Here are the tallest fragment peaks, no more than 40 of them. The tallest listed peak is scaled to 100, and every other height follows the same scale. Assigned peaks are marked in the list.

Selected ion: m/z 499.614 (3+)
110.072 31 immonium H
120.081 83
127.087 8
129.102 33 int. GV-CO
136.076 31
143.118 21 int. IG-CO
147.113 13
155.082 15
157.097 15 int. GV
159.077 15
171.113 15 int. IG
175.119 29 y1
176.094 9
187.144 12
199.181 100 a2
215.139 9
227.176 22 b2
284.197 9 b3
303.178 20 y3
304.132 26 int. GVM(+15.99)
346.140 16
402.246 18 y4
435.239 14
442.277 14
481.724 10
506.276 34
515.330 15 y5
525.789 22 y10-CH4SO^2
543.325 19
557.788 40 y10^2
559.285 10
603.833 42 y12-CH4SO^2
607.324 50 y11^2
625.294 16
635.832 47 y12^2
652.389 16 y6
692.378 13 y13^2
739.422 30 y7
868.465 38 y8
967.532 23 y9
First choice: IIGVM(+15.99)VESHLVAGR
Posterior probability: 0.99
PTMs: oxidation on M5 | Chemical formula: C65H113N19O19S | Calculated monoisotopic mass: 1495.8181 Da | Matched intensity: 67% | Bond coverage: 12 of 13 | Order not shown by the fragments: A12-G13

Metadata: The sample was sourced from Cupriavidus necator H16. Sample conditions: strain: H16 (DSM 428); genome: GCA_000009285.2; material: whole cells; setting: chemostat steady state; medium: minimal medium, ammonium limitation (fructose carbon source); dilution rate: 0.25 per hour. The proteins had been digested by trypsin. Fragment spectra were generated by HCD and measured on Q Exactive HF.